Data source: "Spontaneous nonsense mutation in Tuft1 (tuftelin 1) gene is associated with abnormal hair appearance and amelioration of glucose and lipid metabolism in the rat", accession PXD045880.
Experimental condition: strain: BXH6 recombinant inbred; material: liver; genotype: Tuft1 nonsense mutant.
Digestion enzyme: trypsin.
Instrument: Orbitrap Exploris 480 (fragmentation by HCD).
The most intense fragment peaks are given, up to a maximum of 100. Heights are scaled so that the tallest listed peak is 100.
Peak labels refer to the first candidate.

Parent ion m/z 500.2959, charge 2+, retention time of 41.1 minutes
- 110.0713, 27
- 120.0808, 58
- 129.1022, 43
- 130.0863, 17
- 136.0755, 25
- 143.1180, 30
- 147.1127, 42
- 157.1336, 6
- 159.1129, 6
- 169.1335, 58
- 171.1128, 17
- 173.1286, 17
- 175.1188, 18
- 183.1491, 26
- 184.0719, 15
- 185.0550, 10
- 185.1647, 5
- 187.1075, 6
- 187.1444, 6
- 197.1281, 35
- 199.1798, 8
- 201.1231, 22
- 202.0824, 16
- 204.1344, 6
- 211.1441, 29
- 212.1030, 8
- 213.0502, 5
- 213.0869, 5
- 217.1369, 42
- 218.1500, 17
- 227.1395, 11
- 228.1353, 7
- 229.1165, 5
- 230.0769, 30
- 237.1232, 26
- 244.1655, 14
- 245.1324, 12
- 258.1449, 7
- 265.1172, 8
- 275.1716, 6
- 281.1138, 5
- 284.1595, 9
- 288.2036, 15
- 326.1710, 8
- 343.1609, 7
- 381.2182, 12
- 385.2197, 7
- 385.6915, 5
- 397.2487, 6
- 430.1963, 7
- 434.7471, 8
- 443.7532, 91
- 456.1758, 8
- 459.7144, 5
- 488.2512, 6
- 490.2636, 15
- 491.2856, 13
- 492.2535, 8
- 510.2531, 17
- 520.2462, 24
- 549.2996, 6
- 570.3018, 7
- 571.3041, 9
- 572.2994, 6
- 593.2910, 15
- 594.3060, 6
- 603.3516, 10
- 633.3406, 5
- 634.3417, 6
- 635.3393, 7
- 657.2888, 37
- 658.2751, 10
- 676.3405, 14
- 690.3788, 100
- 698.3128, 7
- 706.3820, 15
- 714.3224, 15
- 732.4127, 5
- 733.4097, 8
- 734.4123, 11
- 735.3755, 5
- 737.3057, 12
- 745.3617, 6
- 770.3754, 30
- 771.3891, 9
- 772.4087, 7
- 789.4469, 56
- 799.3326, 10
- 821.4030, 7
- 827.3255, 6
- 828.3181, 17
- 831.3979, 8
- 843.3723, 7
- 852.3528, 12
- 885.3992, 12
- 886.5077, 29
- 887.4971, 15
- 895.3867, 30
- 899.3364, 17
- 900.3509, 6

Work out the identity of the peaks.
147.11 (y1 +K), 275.17 (y2 +Q), 490.26 (y4 +SQ), 603.35 (y5 +L), 690.38 (y6 +S), 789.45 (y7 +V), 886.51 (y8 +P), 443.75 (y8²⁺), 211.14 (b2 +LP), 397.25 (b4 +VS), 129.10 (y1-H2O), 130.09 (y1-NH3), 258.14 (y2-NH3), 385.22 (y3-H2O), 237.12 (y4-NH3²⁺), 434.75 (y8-H2O²⁺), 183.15 (a2), 491.29 (parent-H2O²⁺), 284.16 (int PVS)

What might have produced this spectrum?
LPVSLSQQK [0.99]

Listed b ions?
b2 and b4.

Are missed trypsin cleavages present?
Count: 0.

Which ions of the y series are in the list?
y1, y2, y4, y5, y6, y7 and y8.